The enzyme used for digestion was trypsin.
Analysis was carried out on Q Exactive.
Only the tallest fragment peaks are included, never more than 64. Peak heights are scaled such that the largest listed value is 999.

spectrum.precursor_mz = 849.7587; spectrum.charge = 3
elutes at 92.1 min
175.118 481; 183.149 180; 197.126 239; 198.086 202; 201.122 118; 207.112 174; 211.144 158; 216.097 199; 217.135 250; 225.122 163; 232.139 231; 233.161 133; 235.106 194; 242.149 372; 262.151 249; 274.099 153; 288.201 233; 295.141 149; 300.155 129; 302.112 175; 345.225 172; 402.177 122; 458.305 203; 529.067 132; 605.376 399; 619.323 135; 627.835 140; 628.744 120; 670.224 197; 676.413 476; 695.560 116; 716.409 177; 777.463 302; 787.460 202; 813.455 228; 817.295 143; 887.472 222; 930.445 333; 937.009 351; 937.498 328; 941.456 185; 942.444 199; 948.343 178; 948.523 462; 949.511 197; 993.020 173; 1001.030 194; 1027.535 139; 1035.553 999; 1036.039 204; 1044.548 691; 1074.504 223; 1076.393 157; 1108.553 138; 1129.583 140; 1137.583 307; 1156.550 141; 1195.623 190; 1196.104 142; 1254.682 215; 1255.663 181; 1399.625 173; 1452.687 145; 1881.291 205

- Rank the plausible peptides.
  SADWSQVRPEWGLSGNTAFIIGR, firm

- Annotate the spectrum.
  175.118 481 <y1>; 183.149 180 <none>; 197.126 239 <none>; 198.086 202 <int SQ-H2O>; 201.122 118 <int LS>; 207.112 174 <none>; 211.144 158 <none>; 216.097 199 <int SQ>; 217.135 250 <none>; 225.122 163 <none>; 232.139 231 <y2>; 233.161 133 <none>; 235.106 194 <none>; 242.149 372 <none>; 262.151 249 <none>; 274.099 153 <b3>; 288.201 233 <none>; 295.141 149 <none>; 300.155 129 <none>; 302.112 175 <int DW>; 345.225 172 <y3>; 402.177 122 <int WSQ>; 458.305 203 <y4>; 529.067 132 <none>; 605.376 399 <y5>; 619.323 135 <none>; 627.835 140 <none>; 628.744 120 <none>; 670.224 197 <none>; 676.413 476 <y6>; 695.560 116 <none>; 716.409 177 <none>; 777.463 302 <y7>; 787.460 202 <none>; 813.455 228 <none>; 817.295 143 <none>; 887.472 222 <y16²⁺>; 930.445 333 <b8>; 937.009 351 <y17²⁺>; 937.498 328 <none>; 941.456 185 <none>; 942.444 199 <none>; 948.343 178 <none>; 948.523 462 <y9>; 949.511 197 <none>; 993.020 173 <none>; 1001.030 194 <y18²⁺>; 1027.535 139 <none>; 1035.553 999 <y10>; 1036.039 204 <y19-NH3²⁺>; 1044.548 691 <y19²⁺>; 1074.504 223 <none>; 1076.393 157 <none>; 1108.553 138 <none>; 1129.583 140 <none>; 1137.583 307 <y20²⁺>; 1156.550 141 <b10>; 1195.623 190 <none>; 1196.104 142 <none>; 1254.682 215 <none>; 1255.663 181 <none>; 1399.625 173 <b12>; 1452.687 145 <none>; 1881.291 205 <none>

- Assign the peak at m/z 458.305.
  Peak at m/z 458.305, assigned y4: the last 4 residues (IIGR), charge 1+.

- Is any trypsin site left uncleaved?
  None present.

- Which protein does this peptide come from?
  Probable inorganic carbon transporter subunit DabA (dabA, A0A0K2GK39), residues 891 to 913.